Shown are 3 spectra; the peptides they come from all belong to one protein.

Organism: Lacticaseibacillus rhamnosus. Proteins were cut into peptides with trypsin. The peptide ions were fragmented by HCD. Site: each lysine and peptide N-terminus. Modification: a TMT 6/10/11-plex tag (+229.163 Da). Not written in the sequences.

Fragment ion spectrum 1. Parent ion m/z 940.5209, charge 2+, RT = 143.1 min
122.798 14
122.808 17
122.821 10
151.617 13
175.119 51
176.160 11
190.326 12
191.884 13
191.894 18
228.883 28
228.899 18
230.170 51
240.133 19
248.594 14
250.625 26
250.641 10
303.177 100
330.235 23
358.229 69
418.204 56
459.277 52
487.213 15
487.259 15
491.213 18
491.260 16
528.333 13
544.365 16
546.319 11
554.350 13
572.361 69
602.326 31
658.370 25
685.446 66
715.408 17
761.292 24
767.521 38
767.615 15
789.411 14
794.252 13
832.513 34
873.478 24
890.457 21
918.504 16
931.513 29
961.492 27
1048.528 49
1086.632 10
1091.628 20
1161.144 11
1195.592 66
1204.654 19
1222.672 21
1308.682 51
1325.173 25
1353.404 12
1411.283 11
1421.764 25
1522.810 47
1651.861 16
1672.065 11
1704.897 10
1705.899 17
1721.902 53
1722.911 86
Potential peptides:
#1 QTLLFSATMPAAIMR (99%)
Peak assignments:
  358.23 b(1)
  572.36 b(3)
  1195.59 y(11)
  685.45 b(4)
  459.28 b(2)
  230.17 whole tag
  1308.68 y(12)
  175.12 y(1)
  1048.53 y(10)
  1522.81 y(14)
  832.51 b(5)
  931.51 parent-H2O(2+)
  961.49 y(9)
  1421.76 y(13)
  658.37 y(6)
  330.24 a(1)
  1222.67 b(9)
  890.46 y(8)
  1091.63 b(8)
  1204.65 b(9)-H2O
  240.13 internal-PAA
  544.37 a(3)
  789.41 y(7)
  554.35 b(3)-H2O

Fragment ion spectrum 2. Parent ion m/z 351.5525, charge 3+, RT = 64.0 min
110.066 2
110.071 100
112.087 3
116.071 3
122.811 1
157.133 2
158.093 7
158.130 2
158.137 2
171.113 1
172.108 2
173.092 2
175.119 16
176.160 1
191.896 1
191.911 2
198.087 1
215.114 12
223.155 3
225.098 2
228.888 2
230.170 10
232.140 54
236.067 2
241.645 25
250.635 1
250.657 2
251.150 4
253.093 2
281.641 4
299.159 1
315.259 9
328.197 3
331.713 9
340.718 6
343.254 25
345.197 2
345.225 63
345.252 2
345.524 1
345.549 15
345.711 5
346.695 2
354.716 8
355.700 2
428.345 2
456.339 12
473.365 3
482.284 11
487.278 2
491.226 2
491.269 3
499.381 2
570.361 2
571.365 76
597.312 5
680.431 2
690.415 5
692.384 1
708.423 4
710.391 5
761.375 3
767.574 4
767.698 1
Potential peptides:
#1 ILDHIGR (99%)
Peak assignments:
  110.07 Imm-H
  571.37 b(3)
  345.23 y(3)
  232.14 y(2)
  241.65 y(4)(2+)
  343.25 b(1)
  175.12 y(1)
  345.55 parent-H2O(3+)
  215.11 y(2)-NH3
  456.34 b(2)
  482.28 y(4)
  230.17 whole tag
  315.26 a(1)
  354.72 b(4)(2+)
  158.09 y(1)-NH3
  690.42 b(4)-H2O
  345.71 b(4)-H2O(2+)
  597.31 y(5)
  710.39 y(6)
  708.42 b(4)
  251.15 internal-HI
  328.20 y(3)-NH3
  112.09 Imm-R-NH3
  223.16 internal-HI-CO
  253.09 internal-DH
  225.10 internal-DH-CO
  680.43 a(4)
  355.70 y(6)(2+)
  346.70 y(6)-H2O(2+)
  428.35 a(2)
  299.16 y(5)(2+)
  692.38 y(6)-H2O
  171.11 internal-IG

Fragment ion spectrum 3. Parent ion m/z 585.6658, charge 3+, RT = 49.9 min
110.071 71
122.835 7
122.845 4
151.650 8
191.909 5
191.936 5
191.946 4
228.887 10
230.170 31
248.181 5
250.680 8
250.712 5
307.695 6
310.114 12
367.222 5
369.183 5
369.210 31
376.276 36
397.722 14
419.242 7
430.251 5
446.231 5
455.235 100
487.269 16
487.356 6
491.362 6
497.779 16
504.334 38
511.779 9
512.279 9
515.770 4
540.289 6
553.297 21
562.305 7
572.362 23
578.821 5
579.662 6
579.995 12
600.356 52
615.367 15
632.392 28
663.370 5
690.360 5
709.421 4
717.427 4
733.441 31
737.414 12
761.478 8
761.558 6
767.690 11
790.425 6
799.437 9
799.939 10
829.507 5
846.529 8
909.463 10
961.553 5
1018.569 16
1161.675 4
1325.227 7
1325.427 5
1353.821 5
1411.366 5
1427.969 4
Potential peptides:
#1 AEGIHGDLTQQK (99%)
Peak assignments:
  455.24 b(7)(2+)
  110.07 Imm-H
  600.36 b(4)
  504.33 y(2)
  376.28 y(1)
  733.44 y(4)
  230.17 whole tag
  369.21 b(5)(2+)
  632.39 y(3)
  572.36 a(4)
  553.30 b(9)-H2O(2+)
  487.27 b(3)
  1018.57 y(7)
  615.37 y(3)-NH3
  397.72 b(6)(2+)
  310.11 internal-HGD
  580.00 parent-NH3(3+)
  737.41 b(5)
  909.46 b(7)
  512.28 b(8)(2+) 13C
  511.78 b(8)(2+)
  846.53 y(5)
  562.31 b(9)(2+)
  579.66 parent-H2O(3+)
  430.25 b(2)
  961.55 y(6)
  690.36 b(11)(2+)
  446.23 b(7)-H2O(2+)
  367.22 y(4)(2+)
  663.37 y(10)(2+)
  709.42 a(5)

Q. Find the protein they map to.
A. DEAD-box ATP-dependent RNA helicase CshA (cshA, A0A0D6U556).

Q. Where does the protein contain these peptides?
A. ILDHIGR (130-136), QTLLFSATMPAAIMR (176-190), AEGIHGDLTQQK (266-277).

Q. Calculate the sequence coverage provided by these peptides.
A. Residue count: 34 covered of 502 total (7%).